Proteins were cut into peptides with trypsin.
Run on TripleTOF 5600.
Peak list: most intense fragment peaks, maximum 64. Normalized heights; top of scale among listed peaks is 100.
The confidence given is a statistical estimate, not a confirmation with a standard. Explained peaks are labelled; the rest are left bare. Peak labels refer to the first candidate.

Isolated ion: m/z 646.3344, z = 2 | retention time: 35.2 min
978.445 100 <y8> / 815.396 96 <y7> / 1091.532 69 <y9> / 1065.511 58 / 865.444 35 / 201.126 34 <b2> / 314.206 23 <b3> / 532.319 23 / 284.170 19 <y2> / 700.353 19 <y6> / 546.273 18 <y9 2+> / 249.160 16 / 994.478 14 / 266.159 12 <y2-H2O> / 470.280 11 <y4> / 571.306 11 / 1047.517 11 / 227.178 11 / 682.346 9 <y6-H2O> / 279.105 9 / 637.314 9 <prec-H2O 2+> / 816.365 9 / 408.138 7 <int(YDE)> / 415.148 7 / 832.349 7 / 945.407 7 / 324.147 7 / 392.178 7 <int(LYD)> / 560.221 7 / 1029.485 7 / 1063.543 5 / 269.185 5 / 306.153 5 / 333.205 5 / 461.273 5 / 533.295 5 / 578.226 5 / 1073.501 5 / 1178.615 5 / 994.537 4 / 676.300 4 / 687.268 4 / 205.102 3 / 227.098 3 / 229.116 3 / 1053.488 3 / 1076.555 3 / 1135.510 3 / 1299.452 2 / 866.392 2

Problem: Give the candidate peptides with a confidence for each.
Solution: SILYDETSVHK - 90%

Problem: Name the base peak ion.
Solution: The peak at m/z 978.445 belongs to y8, i.e. the last 8 residues (YDETSVHK), charge 1+.

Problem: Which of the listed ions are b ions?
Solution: b2 and b3.